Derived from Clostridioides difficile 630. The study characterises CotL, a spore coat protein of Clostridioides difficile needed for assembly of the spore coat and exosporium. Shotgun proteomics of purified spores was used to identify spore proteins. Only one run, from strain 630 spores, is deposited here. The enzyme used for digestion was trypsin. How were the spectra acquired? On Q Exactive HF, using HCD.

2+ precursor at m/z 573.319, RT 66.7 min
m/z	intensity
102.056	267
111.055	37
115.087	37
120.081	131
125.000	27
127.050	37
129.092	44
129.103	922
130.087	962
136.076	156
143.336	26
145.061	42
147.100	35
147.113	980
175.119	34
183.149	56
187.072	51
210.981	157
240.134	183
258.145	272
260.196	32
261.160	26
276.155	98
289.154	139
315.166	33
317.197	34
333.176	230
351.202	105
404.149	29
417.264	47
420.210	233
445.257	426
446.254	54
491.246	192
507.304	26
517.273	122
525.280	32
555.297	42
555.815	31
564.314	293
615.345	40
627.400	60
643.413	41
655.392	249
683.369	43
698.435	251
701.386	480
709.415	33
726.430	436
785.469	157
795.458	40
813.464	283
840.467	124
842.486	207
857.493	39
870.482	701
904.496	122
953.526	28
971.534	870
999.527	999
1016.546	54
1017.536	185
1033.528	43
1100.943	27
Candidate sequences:
1. (+27.99)-FLRPLASGEK | 90%
Modified residues: formylation on the N-terminus
Chemical formula: C52H84N14O15
Backbone bonds with an ion: 7 of 9
Protein match: Butyryl-CoA dehydrogenase (bcd2, Q18AQ1)
Taxon: Clostridioides difficile
Precursor neutral mass: 1144.623 Da
Assigned peaks: 102.056 (immonium E); 120.081 (immonium F); 127.050 (internal SG-H2O); 129.103 (y1-H2O); 130.087 (y1-NH3); 145.061 (internal SG); 147.113 (y1); 187.072 (internal GE); 258.145 (y2-H2O); 261.160 (a2); 276.155 (y2); 289.154 (b2); 315.166 (y3-H2O); 333.176 (y3); 417.264 (a3); 420.210 (y4); 445.257 (b3); 491.246 (y5); 525.280 (b4-NH3); 564.314 (precursor-H2O 2+); 627.400 (a5); 655.392 (b5); 683.369 (y7-H2O); 698.435 (a6); 701.386 (y7); 726.430 (b6); 785.469 (a7); 795.458 (b7-H2O); 813.464 (b7); 840.467 (y8-NH3); 842.486 (a8); 857.493 (y8); 870.482 (b8); 971.534 (a9); 999.527 (b9)